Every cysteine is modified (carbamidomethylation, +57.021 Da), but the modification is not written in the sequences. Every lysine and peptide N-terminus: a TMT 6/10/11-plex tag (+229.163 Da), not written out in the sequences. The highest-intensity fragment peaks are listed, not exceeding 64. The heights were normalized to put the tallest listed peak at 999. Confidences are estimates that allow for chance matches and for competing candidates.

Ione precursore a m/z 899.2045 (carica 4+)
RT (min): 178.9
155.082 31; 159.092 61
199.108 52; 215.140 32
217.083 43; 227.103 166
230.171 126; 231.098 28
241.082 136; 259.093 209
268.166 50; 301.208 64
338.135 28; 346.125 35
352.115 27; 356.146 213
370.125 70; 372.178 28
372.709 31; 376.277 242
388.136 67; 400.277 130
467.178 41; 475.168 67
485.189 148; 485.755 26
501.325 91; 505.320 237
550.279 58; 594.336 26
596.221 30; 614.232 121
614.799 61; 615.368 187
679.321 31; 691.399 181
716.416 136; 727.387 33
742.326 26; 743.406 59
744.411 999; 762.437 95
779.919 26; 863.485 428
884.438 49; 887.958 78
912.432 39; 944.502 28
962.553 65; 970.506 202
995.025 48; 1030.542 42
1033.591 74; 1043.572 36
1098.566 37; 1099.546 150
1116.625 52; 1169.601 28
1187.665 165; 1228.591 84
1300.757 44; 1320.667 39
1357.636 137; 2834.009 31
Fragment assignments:
376.277 y(1)
505.320 y(2)
691.399 y(3)
762.437 y(4)
863.485 y(5)
962.553 y(6)
1033.591 y(7)
301.208 b(1)
400.277 b(2)
501.325 b(3)
615.368 b(4)
744.411 b(5)
970.506 b(7)
1099.546 b(8)
1228.591 b(9)
1357.636 b(10)
1116.625 y(8)-CH4SO
1187.665 y(9)-CH4SO
1300.757 y(10)-CH4SO
727.387 b(5)-NH3
716.416 a(5)
199.108 EP-CO internal
215.140 TL internal
217.083 SE internal
227.103 EP internal
231.098 EE-CO internal
241.082 EE-H2O internal
259.093 EE internal
338.135 EPE-H2O internal
346.125 SEE internal
356.146 EPE internal
370.125 EEE-H2O internal
372.178 EEL internal
388.136 EEE internal
475.168 SEEE internal
485.189 EPEE internal
614.232 PEEEE internal
159.092 imm W
230.171 tag ion
Rank 1: AVTNEPEEEELATLSEEEIAM[Oxidation]AVTAWEK
Est. probability: 99%
Mods: oxidation on M21; Share of listed intensity explained: 85%; Cleavages seen: 16 of 27; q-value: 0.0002; Protein: Methionine--tRNA ligase, cytoplasmic (MARS1, P56192); Measured neutral mass: 3592.789 Da; Residues whose order the peaks leave open: P6-E7, L11-M21

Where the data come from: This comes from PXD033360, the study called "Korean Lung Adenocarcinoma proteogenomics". Organism: Homo sapiens. Recorded for this sample: material: lung tissue; clinical group: never-smoker lung adenocarcinoma without EGFR or ALK alteration; extract: tryptic peptides, high-pH reversed-phase fraction, global proteome; fraction: 17. Digestion protease: trypsin. Acquired on Q Exactive with HCD.